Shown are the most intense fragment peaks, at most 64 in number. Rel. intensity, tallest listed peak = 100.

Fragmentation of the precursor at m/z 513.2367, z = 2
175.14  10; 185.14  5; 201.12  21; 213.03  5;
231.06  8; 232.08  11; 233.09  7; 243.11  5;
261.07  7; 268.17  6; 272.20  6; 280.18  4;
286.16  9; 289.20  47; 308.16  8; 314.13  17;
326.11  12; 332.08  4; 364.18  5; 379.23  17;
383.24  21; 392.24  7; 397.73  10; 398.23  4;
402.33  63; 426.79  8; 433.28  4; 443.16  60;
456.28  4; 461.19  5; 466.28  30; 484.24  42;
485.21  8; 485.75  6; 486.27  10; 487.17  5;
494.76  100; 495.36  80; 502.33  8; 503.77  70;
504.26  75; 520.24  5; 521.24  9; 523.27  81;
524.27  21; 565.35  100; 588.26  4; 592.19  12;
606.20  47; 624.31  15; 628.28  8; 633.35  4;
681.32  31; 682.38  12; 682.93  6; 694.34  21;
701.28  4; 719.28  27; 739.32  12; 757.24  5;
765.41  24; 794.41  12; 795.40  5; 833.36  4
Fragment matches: {"175.14": "y1 +R", "289.20": "y2 +N", "402.33": "y3 +L", "565.35": "y4 +Y", "694.34": "y5 +E", "765.41": "y6 +A", "383.24": "y6^2", "261.07": "b2 +EM", "332.08": "b3 +A", "461.19": "b4 +E", "624.31": "b5 +Y", "272.20": "y2-NH3", "243.11": "b2-H2O", "314.13": "b3-H2O", "443.16": "b4-H2O", "719.28": "b6-H2O", "833.36": "b7-H2O", "504.26": "parent-H2O^2"}
First choice: EMAEYLNR (confidence 99%)
Chemical formula: C43H68N12O15S
Calculated mass: 1024.4648 Da
Intensity explained: 39%
Backbone bonds with an ion: 6 of 7
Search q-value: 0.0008
Protein: argininosuccinate synthase (AB1Y20_014531, A0AB34IC99)

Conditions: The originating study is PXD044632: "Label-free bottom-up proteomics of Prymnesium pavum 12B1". The biological material was derived from Prymnesium parvum. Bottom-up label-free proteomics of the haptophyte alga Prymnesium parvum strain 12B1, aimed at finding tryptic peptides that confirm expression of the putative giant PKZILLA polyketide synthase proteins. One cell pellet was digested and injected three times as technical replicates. Experimental condition: strain: 12B1; material: lyophilized cell pellet; extract: tryptic peptides (urea/SDS lysate). The sample was digested using trypsin. Instrument and fragmentation method: Orbitrap Fusion, CID. The fragment scans are low resolution (about ±0.5 m/z).